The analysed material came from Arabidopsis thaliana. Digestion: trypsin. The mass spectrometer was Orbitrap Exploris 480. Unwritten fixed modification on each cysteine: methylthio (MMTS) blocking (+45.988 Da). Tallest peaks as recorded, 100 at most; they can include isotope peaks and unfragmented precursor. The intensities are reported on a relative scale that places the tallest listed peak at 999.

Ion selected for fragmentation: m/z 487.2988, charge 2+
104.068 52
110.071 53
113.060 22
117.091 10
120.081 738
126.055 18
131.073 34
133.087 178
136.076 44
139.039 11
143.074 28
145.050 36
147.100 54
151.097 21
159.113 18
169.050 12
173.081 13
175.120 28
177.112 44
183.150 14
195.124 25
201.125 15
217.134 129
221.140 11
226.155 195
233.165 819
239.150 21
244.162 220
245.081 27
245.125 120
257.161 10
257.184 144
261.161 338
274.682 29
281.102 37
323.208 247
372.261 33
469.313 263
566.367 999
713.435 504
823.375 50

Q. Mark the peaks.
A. y3 +KPK (372.261); y4 +P (469.313); y5 +P (566.367); y6 +F (713.435); b2 +FI (261.161); y2-H2O (226.155); a2 (233.165); internal PPK (323.208); immonium F (120.081)

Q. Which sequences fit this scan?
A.
* FIFPPKPK (99%)

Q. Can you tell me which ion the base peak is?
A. The annotation at m/z 566.367 is y5, which stands for the last 5 residues (PPKPK), charge 1+.

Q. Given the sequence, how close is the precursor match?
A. Theoretical m/z = 487.2971, thus error = +3.5 ppm.

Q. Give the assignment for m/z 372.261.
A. The peak at m/z 372.261 is assigned to y3, which represents the last 3 residues (KPK), charge 1+.

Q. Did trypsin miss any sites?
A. Zero.